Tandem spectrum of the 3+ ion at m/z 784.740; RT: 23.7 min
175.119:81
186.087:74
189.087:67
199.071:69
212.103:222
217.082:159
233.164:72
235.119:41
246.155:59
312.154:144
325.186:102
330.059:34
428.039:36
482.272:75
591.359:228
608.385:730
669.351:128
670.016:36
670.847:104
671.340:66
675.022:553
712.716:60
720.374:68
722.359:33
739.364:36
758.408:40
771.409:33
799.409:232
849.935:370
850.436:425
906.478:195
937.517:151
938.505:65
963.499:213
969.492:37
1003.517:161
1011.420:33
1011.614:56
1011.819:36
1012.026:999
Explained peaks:
m/z 175.119: y1
m/z 758.408: y7
m/z 670.847: y11++
m/z 720.374: y12++
m/z 799.409: y14++
m/z 849.935: y15++
m/z 906.478: y16++
m/z 963.499: y17++
m/z 1012.026: y18++
m/z 675.022: y18+++
m/z 712.716: y19+++
m/z 217.082: b2
m/z 1003.517: y18-NH3++
m/z 199.071: b2-H2O
m/z 312.154: b3-H2O
m/z 189.087: a2
m/z 186.087: internal QG
m/z 212.103: internal PN
m/z 325.186: internal LPN
m/z 850.436: y15++ iso1
Ranking:
1. DTLPNLTGTVHAW(diox)RPQGSLTR: 85%
Formula: C101H162N32O33
Calculated monoisotopic mass: 2351.1982 Da
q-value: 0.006
Taxon: Caulobacter vibrioides
Neutral mass: 2351.198 Da
Order not shown by the fragments: D1-T2, G8-T9, H11-R14, P15-T20

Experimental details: The biological source of the sample is Caulobacter vibrioides NA1000. Conditions of this sample: strain: NA1000; material: cells; genotype: wild type; time: exponential phase; medium: PYE; extract: SCX fraction, IMAC phosphopeptide enrichment. Proteolysis: trypsin. The fragmentation method was HCD, and the measurements were made on Q Exactive.